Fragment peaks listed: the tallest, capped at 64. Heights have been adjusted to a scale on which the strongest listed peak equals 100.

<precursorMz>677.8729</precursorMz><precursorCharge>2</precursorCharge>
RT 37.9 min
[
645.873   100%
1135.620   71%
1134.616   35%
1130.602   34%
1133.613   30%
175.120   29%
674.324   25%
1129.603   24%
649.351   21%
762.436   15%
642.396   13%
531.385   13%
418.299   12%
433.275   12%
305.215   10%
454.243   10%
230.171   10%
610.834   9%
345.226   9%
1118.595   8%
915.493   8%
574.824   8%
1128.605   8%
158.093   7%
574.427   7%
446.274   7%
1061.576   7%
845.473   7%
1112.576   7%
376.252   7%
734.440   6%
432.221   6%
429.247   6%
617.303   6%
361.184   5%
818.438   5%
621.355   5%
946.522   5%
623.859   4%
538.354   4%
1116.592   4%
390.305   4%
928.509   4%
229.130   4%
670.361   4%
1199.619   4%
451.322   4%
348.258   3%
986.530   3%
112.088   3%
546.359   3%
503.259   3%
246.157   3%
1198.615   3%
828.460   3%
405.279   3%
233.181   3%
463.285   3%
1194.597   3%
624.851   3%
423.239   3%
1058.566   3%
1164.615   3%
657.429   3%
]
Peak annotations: Imm-R-NH3 at 112.088, y1-NH3 at 158.093, y1 at 175.120, y2-NH3 at 229.130, y2 at 246.157, intact tag at 305.215, y3 at 345.226, a1 at 348.258, b1 at 376.252, y4-NH3 at 429.247, y4 at 446.274, b2 at 463.285, a4 at 621.355, y6-CH4SO at 642.396, prec-CH4SO(2+) at 645.873, b4 at 649.351, a5 at 734.440, b5 at 762.436, y8-CH4SO at 828.460, b6-CH4SO at 845.473, y9-CH4SO at 915.493, b7-CH4SO at 946.522
Rank 1: [+304.2071]-ASGELM[+15.9949]TVAR
Reliability: 0.99
Close rivals: none in contention
Precursor error: +4.8 ppm
Intensity explained: 40%
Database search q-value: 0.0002
Taxon: Mus musculus
Measured neutral mass: 1353.731 Da
Order not shown by the fragments: G3-E4

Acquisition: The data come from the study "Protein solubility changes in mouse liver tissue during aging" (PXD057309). The origin of the sample is Mus musculus. Experimental condition: run type: fraction series; material: liver; fraction: 31. The proteins had been digested by trypsin. Recorded with HCD fragmentation (instrument: Orbitrap Exploris 480).